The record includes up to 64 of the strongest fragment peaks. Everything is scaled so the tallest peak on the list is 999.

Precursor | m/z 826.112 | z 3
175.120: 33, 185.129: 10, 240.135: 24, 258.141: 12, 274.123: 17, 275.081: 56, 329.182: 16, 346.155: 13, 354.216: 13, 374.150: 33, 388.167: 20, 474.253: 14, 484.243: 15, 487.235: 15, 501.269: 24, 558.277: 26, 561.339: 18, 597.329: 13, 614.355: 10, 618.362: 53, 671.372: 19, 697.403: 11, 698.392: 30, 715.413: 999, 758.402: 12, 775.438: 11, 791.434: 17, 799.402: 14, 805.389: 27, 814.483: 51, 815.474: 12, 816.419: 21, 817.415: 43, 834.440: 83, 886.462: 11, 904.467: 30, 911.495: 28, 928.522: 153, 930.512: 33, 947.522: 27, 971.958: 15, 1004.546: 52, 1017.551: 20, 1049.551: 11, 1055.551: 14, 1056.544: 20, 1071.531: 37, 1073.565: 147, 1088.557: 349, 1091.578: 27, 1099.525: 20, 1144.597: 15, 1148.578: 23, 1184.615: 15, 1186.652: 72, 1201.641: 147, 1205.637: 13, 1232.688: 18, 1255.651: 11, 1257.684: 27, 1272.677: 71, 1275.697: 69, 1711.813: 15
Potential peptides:
1. LSK[Carbamyl]ELGYLGSLAIC[Carbamidomethyl]NVPGSSLVR (confidence 75%)
2. [Carbamyl]-LSKELGYLGSLAIC[Carbamidomethyl]NVPGSSLVR (confidence 15%)
Same sequence; the site is what is uncertain.
Annotated peaks, assuming the first:
mz,ion
175.120,y1
185.129,int(LA)
274.123,int(IC[Carbamidomethyl])
275.081,int(C[Carbamidomethyl]N)
329.182,int(GSLA)
354.216,b3-H2O
374.150,int(C[Carbamidomethyl]NV)
388.167,int(IC[Carbamidomethyl]N)
484.243,b4-NH3
487.235,int(IC[Carbamidomethyl]NV)
501.269,b4
561.339,y5
597.329,b5-NH3
614.355,b5
618.362,y6
671.372,b6
697.403,y7-H2O
698.392,y7-NH3
715.413,y7
814.483,y8
817.415,b7-NH3
834.440,b7
911.495,y9-NH3
928.522,y9
947.522,b8
1004.546,b9
1071.531,y10-NH3
1073.565,b10-H2O
1088.557,y10
1091.578,b10
1184.615,y11-NH3
1186.652,b11-H2O
1201.641,y11
1255.651,y12-NH3
1257.684,b12-H2O
1272.677,y12
1275.697,b12

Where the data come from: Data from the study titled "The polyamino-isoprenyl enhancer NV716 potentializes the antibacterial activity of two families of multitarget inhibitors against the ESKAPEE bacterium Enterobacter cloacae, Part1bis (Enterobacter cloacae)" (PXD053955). This sample is of Enterobacter cloacae origin. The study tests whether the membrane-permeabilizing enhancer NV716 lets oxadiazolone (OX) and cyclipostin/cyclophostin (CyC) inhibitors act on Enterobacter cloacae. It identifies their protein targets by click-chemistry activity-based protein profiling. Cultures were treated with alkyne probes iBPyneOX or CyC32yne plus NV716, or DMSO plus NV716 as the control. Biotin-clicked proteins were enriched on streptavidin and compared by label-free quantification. Sample conditions: strain: ATCC 23355; material: cell lysate; extract: streptavidin enrichment of click-labelled proteins. Peptides were produced with trypsin as the protease. Instrument of acquisition: Q Exactive Plus. These are deconvoluted peaks, so an ion of higher charge, the precursor included, can appear at its 1+ m/z.